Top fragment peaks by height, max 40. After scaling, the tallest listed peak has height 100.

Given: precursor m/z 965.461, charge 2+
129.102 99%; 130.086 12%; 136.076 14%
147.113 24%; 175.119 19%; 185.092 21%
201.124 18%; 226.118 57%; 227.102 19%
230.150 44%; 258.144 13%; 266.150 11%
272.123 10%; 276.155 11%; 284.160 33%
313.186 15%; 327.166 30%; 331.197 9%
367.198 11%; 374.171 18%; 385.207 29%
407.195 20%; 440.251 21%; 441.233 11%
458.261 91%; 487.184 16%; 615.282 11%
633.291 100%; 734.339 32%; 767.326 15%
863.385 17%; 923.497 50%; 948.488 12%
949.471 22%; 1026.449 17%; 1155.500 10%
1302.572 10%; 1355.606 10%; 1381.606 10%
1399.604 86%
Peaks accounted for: {"y1-H2O": 129.102, "y1-NH3": 130.086, "imm. Y": 136.076, "y1": 147.113, "b2": 201.124, "internal-PE": 227.102, "internal-TK": 230.150, "y2-H2O": 258.144, "y2": 276.155, "b3-H2O": 284.160, "internal-TTK-H2O": 313.186, "internal-TTK": 331.197, "internal-PFE": 374.171, "b4-H2O": 385.207, "y3": 407.195, "internal-PEME": 487.184, "y5-H2O": 615.282, "y5": 633.291, "y6": 734.339, "internal-PFEYET": 767.326, "y7": 863.385, "y8": 1026.449, "y9": 1155.500, "y10": 1302.572, "y11-H2O": 1381.606, "y11": 1399.604}
Proposed sequence: LSTTKPFEYETPEMEK
Chance of being right: 0.99
Mods: none | Molecular formula: C86H132N18O30S | Calculated monoisotopic mass: 1928.9077 Da | Share of listed intensity explained: 65% | Cleavages seen: 11 of 15 | From protein: Gamma-interferon-inducible protein 16 (IFI16, Q16666) | Residues: 210-225 | Organism: Homo sapiens | Measured neutral mass: 1928.907 Da

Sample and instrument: Species: Homo sapiens. Sample details: clinical group: histologically normal; time: adult; material: monocytes; extract: basic reversed-phase peptide fractionation; method: basic reversed-phase fractionation, LTQ Orbitrap Elite; fraction: 16. Note that fragmentation was by HCD.